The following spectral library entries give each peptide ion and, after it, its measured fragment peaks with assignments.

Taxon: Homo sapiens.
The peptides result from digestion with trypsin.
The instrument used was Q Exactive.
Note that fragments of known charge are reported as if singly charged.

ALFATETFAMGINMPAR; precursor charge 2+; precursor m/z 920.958
106.919 0.17
120.081 0.30 imm F
122.508 0.18
158.218 0.24
158.269 0.23
185.127 0.23 b2
251.150 0.19
332.196 0.33 b3
343.208 0.26 y3
364.232 0.26
395.764 0.21
407.854 0.29
471.128 0.19
504.289 0.20
573.227 0.20
632.860 0.21
656.200 0.20
696.314 0.22
758.398 0.72 y7
889.424 0.25
960.478 1.00 y9
1107.541 0.59 y10
1208.590 0.41 y11
1438.649 0.24
1804.074 0.28
Chance of being right: 0.99

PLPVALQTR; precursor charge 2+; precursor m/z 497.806
101.059 0.01
110.071 0.03
129.102 0.02
136.076 0.10
147.112 0.02
158.090 0.03 y1-NH3
159.090 0.01
169.133 0.14 int PV-CO
173.128 0.01
183.149 0.29 a2
197.129 0.09 int PV
211.145 0.09 b2
244.165 0.01
268.164 0.01 int PVA
404.222 0.01 y3
407.504 0.01
462.274 0.01
517.305 0.05 y4
519.247 0.01
532.253 0.02
588.347 0.26 y5
590.283 0.02
632.295 0.01
674.356 0.01
687.418 0.07 y6
784.466 1.00 y7
933.493 0.15
Chance of being right: 0.99

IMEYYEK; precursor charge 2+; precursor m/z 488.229
107.686 0.02
110.072 0.06
117.942 0.02
120.081 0.17
126.055 0.03
129.102 0.22 y1-H2O
130.086 0.10 y1-NH3
136.076 0.18 imm Y
139.073 0.14
147.076 0.05
147.113 0.19 y1
157.134 0.02
158.200 0.03
159.091 0.03
169.133 0.24
171.077 0.02
175.119 0.03
189.087 0.10
217.081 0.08
217.134 0.90 a2
228.134 0.02
230.149 0.03
243.132 0.04
244.129 0.73
245.128 0.87 b2
245.167 0.02
246.181 0.06
248.159 0.02
261.090 0.04
288.119 0.05
293.112 0.02
335.901 0.03
341.181 0.85
356.725 0.03
407.605 0.04
429.888 0.04
439.218 0.05 y3
468.423 0.02
470.232 0.03
478.746 0.02
479.258 0.03
501.234 0.03
532.368 0.02
574.318 0.12
580.267 0.03
602.277 0.03 y4
618.318 0.02
632.826 0.04
716.394 0.02
731.321 0.13 y5
758.443 0.04
818.403 0.14
862.362 0.17 y6
875.430 0.09
975.492 1.00
Chance of being right: 0.99